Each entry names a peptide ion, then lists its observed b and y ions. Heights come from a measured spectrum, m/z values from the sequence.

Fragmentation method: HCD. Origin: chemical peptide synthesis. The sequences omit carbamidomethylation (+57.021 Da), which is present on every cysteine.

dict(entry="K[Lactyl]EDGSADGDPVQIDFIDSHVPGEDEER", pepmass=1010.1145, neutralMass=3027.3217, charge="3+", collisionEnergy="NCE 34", mzs=np.array([175.119, 304.162, 330.166, 433.204, 445.193, 548.231, 734.295, 831.348, 930.416, 947.359, 1041.492, 1067.475, 1154.507, 1269.534, 1382.618, 1529.687, 1644.714, 1757.798]), intensities=np.array([21, 6, 18, 16, 10, 5, 3, 100, 14, 4, 6, 4, 20, 13, 7, 6, 8, 6]), ann=["y1", "y2", "b2", "y3", "b3", "y4", "y6", "y7", "y8", "b9", "y18^2+", "y9", "y10", "y11", "y12", "y13", "y14", "y15"])

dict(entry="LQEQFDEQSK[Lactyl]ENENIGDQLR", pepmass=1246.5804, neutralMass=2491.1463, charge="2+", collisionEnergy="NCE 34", mzs=np.array([175.119, 242.150, 288.203, 416.262, 588.310, 701.394, 815.437, 944.480, 1058.522, 1187.565, 1387.681, 1474.713]), intensities=np.array([60, 54, 41, 100, 96, 41, 45, 52, 49, 78, 62, 59]), ann=["y1", "b2", "y2", "y3", "y5", "y6", "y7", "y8", "y9", "y10", "y11", "y12"])

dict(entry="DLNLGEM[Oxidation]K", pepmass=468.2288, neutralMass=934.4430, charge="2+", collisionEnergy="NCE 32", mzs=np.array([147.113, 229.118, 294.148, 297.152, 343.161, 354.173, 410.715, 423.191, 456.245, 480.212, 513.267, 593.296, 707.339, 820.423]), intensities=np.array([100, 51, 23, 3, 33, 2, 1, 12, 4, 66, 1, 32, 58, 1]), ann=["y1", "b2", "y2", "y5^2+", "b3", "y6^2+", "y7^2+", "y3", "b4", "y4", "b5", "y5", "y6", "y7"])

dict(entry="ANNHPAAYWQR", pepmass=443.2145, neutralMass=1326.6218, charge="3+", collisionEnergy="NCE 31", mzs=np.array([175.119, 186.087, 245.132, 267.625, 300.130, 303.143, 303.178, 326.664, 338.662, 362.182, 437.189, 446.227, 489.257, 514.757, 534.242, 571.778, 577.262, 605.279, 628.800, 652.320, 676.316, 723.357, 794.394, 839.379, 891.447, 1028.506]), intensities=np.array([51, 17, 12, 1, 3, 2, 50, 9, 2, 4, 16, 27, 100, 10, 6, 8, 3, 15, 10, 35, 29, 18, 10, 6, 79, 2]), ann=["y1", "b2", "y3^2+", "b5^2+", "b3", "b6^2+", "y2", "y4^2+", "b7^2+", "y5^2+", "b4", "y7^2+", "y3", "y8^2+", "b5", "y9^2+", "b10^2+", "b6", "y10^2+", "y4", "b7", "y5", "y6", "b8", "y7", "y8"])

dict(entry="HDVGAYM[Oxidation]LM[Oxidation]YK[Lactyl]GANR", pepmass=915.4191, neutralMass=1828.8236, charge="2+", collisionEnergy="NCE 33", mzs=np.array([175.119, 253.093, 352.162, 409.183, 417.220, 480.220, 617.337, 643.283, 780.400, 927.435, 1040.519, 1478.677]), intensities=np.array([22, 100, 33, 8, 13, 20, 7, 9, 13, 11, 6, 8]), ann=["y1", "b2", "b3", "b4", "y4", "b5", "y5", "b6", "y6", "y7", "y8", "y12"])

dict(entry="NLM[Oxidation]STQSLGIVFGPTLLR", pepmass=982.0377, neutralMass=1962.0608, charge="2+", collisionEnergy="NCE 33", mzs=np.array([175.119, 228.134, 288.203, 375.170, 401.287, 462.202, 563.249, 599.388, 656.409, 691.308, 778.340, 803.477, 891.424, 902.546, 948.445, 1015.630, 1072.651, 1185.735, 1272.767, 1400.826, 1501.874, 1588.906, 1735.941]), intensities=np.array([19, 20, 7, 34, 4, 4, 2, 15, 49, 2, 3, 52, 2, 64, 3, 19, 100, 35, 59, 32, 17, 30, 2]), ann=["y1", "b2", "y2", "b3", "y3", "b4", "b5", "y5", "y6", "b6", "b7", "y7", "b8", "y8", "b9", "y9", "y10", "y11", "y12", "y13", "y14", "y15", "y16"])

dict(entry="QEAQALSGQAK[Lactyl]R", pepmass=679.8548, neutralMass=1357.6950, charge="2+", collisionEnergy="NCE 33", mzs=np.array([175.119, 258.108, 329.146, 375.235, 446.272, 457.204, 528.241, 574.331, 631.352, 718.384, 831.468, 902.505, 1030.564, 1101.601, 1230.644]), intensities=np.array([27, 19, 30, 7, 8, 3, 4, 4, 37, 100, 50, 63, 28, 58, 4]), ann=["y1", "b2", "b3", "y2", "y3", "b4", "b5", "y4", "y5", "y6", "y7", "y8", "y9", "y10", "y11"])

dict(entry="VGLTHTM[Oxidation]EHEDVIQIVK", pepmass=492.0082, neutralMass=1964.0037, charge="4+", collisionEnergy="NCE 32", mzs=np.array([147.113, 157.097, 244.166, 246.181, 300.708, 359.265, 371.229, 378.689, 407.755, 422.852, 443.210, 487.324, 508.288, 532.268, 540.806, 565.951, 576.261, 600.408, 622.652, 633.775, 678.845, 683.309, 699.476, 729.369, 803.880, 814.503, 848.422, 943.546, 1022.472]), intensities=np.array([43, 15, 100, 18, 2, 5, 13, 1, 12, 3, 2, 4, 5, 5, 1, 15, 1, 9, 20, 18, 3, 9, 5, 2, 3, 80, 9, 4, 2]), ann=["y1", "b2", "y4^2+", "y2", "y5^2+", "y3", "b4", "b7^2+", "y7^2+", "b11^3+", "b8^2+", "y4", "b5", "y13^3+", "y9^2+", "y14^3+", "b10^2+", "y5", "y16^3+", "b11^2+", "y11^2+", "b12^2+", "y6", "y12^2+", "b14^2+", "y7", "y14^2+", "y8", "b9"])

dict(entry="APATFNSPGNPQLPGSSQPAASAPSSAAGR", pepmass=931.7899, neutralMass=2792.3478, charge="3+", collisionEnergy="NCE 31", mzs=np.array([169.097, 175.119, 232.140, 240.134, 303.178, 323.169, 341.182, 374.215, 461.247, 521.767, 548.279, 602.293, 629.313, 645.331, 689.325, 716.369, 749.866, 803.401, 806.408, 843.400, 874.438, 918.964, 945.475, 957.442, 1042.528, 1153.560, 1170.586, 1257.618, 1277.618, 1295.638, 1449.712, 1498.724, 1536.744, 1611.808, 1623.776, 1751.835]), intensities=np.array([8, 7, 3, 19, 8, 6, 3, 2, 5, 17, 3, 4, 1, 40, 9, 11, 17, 19, 5, 10, 12, 4, 7, 26, 100, 1, 6, 3, 1, 5, 1, 21, 3, 1, 2, 1]), ann=["b2", "y1", "y2", "b3", "y3", "y7^2+", "b4", "y4", "y5", "y12^2+", "y6", "b6", "y14^2+", "y7", "b7", "y8", "y17^2+", "y9", "y18^2+", "b9", "y10", "y20^2+", "y11", "b10", "y12", "y25^2+", "y13", "y14", "y27^2+", "b13", "b15", "y17", "b16", "y18", "b17", "b18"])

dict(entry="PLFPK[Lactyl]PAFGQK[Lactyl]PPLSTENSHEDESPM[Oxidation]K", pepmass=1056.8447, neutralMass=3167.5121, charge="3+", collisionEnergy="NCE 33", mzs=np.array([147.113, 211.144, 358.213, 391.201, 655.381, 907.399, 1257.576, 1355.736, 1813.791]), intensities=np.array([11, 100, 27, 23, 21, 48, 14, 13, 20]), ann=["y1", "b2", "b3", "y3", "b5", "y16^2+", "y22^2+", "b11", "y16"])